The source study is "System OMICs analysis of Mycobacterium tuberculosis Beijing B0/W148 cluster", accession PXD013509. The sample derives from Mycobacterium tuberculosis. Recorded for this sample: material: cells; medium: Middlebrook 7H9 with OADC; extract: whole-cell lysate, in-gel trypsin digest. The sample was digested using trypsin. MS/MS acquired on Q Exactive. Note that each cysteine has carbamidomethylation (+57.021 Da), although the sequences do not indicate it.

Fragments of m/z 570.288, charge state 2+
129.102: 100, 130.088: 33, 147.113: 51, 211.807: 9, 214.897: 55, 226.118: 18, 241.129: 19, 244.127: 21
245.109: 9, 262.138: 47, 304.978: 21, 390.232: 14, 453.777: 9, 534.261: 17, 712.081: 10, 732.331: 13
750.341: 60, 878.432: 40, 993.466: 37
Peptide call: TRFETDKDK
P(correct): 99%
Other possibilities: none found
Modifications: none
Chemical formula: C48H78N14O18
Theoretical neutral mass: 1138.5619 Da
Bonds covered: 4 of 8
Measured neutral mass: 1138.561 Da
Residues whose order the peaks leave open: T1-E4, T5-D6
Annotation:
129.102	y1-18
750.341	b6
147.113	y1
262.138	y2
878.432	b7
993.466	b8
130.088	y1-17
244.127	y2-18
241.129	b2-17
534.261	b4
390.232	y3
732.331	b6-18
245.109	y2-17